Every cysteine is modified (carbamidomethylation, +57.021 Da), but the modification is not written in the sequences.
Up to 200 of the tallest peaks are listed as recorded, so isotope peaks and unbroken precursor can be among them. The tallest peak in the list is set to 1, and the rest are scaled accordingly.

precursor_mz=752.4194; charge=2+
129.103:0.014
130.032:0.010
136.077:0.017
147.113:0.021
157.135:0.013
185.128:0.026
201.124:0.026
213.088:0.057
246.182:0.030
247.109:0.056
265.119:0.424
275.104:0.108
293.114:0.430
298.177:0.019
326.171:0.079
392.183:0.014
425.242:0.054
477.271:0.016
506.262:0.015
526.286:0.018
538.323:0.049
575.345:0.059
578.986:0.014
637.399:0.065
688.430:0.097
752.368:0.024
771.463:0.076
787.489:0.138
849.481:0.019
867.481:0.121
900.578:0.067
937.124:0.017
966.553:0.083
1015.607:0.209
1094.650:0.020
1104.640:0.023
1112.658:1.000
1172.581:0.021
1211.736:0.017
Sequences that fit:
1. EYVPN[Deamidated]LVLVTEVK, 99%
PTMs: deamidation on N5 | Molecular formula: C70H114N14O22 | Error: +0.7 ppm | Explained intensity: 82% | Bonds covered: 9 of 12 | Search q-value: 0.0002 | Protein: Spermine synthase (LOC113502268, A0A7E5WHD9) | Organism: Trichoplusia ni
Labelled peaks: 129.103 [y(1)-H2O+] | 136.077 [imm. Y] | 147.113 [y(1)+] | 201.124 [int VT] | 213.088 [int PN[Deamidated]] | 246.182 [y(2)+] | 265.119 [a(2)+] | 275.104 [b(2)-H2O+] | 293.114 [b(2)+] | 326.171 [int PN[Deamidated]L] | 392.183 [b(3)+] | 425.242 [int VPN[Deamidated]L] | 538.323 [int PN[Deamidated]LVL] | 575.345 [y(5)+] | 688.430 [y(6)+] | 787.489 [y(7)+] | 900.578 [y(8)+] | 1015.607 [y(9)+] | 1094.650 [y(10)-H2O+] | 1112.658 [y(10)+] | 1211.736 [y(11)+]

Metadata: Species in the dataset: Spodoptera frugiperda and Trichoplusia ni. Sample conditions: strain: High Five; material: cells; extract: tryptic peptides, high pH reversed-phase prefractionated; method: MaxQuant Andromeda peak list, HCD FTMS. Proteins were digested with trypsin. Fragment m/z values are singly charged equivalents where a charge could be assigned, and as recorded otherwise.